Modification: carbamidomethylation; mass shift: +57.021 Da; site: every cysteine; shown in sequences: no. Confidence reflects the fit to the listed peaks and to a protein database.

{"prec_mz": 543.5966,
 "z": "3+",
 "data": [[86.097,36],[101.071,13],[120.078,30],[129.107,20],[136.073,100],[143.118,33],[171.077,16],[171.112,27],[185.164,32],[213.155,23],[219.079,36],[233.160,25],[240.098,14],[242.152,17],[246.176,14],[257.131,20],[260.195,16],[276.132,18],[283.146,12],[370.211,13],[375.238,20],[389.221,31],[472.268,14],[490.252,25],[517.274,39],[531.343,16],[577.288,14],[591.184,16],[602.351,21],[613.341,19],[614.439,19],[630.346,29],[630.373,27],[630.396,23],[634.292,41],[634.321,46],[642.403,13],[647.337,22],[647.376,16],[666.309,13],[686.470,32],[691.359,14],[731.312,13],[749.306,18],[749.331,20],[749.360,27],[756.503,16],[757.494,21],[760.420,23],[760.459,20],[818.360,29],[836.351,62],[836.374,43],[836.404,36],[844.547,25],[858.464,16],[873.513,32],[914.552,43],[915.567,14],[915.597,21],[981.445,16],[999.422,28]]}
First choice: LFQQIYSDGSDEVK
Match probability: 99%
Theoretical neutral mass: 1627.7730 Da
Share of listed intensity explained: 38%
Backbone bonds with an ion: 9 of 13
Precursor neutral mass: 1627.768 Da
Stretches of unproven order: L1-Q3, D11-E12, V13-K14
Explained peaks:
- 86.097: imm(L/I)
- 101.071: imm(Q)
- 120.078: imm(F)
- 136.073: imm(Y)
- 233.160: a2
- 246.176: y2
- 370.211: internal-QQI
- 389.221: b3
- 490.252: y4
- 517.274: b4
- 577.288: y5
- 613.341: b5-NH3
- 630.373: b5
- 634.292: y6
- 731.312: y7-H2O
- 749.331: y7
- 749.360: y13-H2O++
- 818.360: y8-H2O
- 836.374: y8
- 999.422: y9

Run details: The biological material was derived from Homo sapiens. Sample details: material: induced pluripotent stem cells; strain: 32R1-P32. The sample was digested using trypsin. Acquisition was done on TripleTOF 5600.